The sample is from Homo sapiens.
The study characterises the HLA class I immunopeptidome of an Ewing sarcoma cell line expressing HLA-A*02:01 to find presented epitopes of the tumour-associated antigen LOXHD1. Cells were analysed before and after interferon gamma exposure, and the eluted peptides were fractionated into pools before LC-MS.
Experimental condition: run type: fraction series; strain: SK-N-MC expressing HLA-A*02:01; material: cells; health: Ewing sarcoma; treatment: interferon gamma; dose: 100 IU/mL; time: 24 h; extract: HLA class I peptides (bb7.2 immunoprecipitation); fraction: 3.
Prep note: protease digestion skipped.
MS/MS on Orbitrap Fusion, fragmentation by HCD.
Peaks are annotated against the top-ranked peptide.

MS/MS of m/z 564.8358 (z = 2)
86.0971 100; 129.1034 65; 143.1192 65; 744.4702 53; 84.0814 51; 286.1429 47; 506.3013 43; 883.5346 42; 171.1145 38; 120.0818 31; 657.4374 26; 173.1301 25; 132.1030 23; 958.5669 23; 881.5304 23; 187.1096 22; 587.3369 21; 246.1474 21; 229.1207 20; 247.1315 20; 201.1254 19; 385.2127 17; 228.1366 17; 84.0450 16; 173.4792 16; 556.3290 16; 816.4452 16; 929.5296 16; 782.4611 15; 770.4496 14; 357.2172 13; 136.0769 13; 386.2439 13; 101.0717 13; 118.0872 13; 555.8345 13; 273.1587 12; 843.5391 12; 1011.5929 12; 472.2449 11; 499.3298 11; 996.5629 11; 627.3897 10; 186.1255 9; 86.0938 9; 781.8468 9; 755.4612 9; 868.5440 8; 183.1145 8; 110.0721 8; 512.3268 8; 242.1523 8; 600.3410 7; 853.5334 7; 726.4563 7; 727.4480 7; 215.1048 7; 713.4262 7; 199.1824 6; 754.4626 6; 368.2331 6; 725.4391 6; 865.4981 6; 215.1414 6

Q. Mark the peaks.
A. 118.0872 y1+, 246.1474 y2+, 657.4374 y6+, 744.4702 y7+, 843.5391 y8+, 958.5669 y9+, 171.1145 b2+, 286.1429 b3+, 385.2127 b4+, 472.2449 b5+, 770.4496 b8+, 883.5346 b9+, 1011.5929 b10+, 506.3013 b10++, 228.1366 y2-H2O+, 229.1207 y2-NH3+, 726.4563 y7-H2O+, 727.4480 y7-NH3+, 143.1192 a2+, 357.2172 a4+, 555.8345 p-H2O++, 556.3290 p-NH3++, 186.1255 int(GK), 187.1096 int(VS), 215.1048 int(DV), 242.1523 int(LQ), 273.1587 int(SGK), 386.2439 int(SGKL), 84.0450 imm(Q-NH3), 84.0814 imm(K-NH3), 86.0971 imm(L/I), 101.0717 imm(Q)

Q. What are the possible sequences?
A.
- GLDVSGKLLQV	0.99
Likely also present: RLIEVNGVDL (2+, m/z 564.33): 132.1030 y1+, 247.1315 y2+, 512.3268 b4+, 725.4391 b6+, 782.4611 b7+, 881.5304 b8+, 996.5629 b9+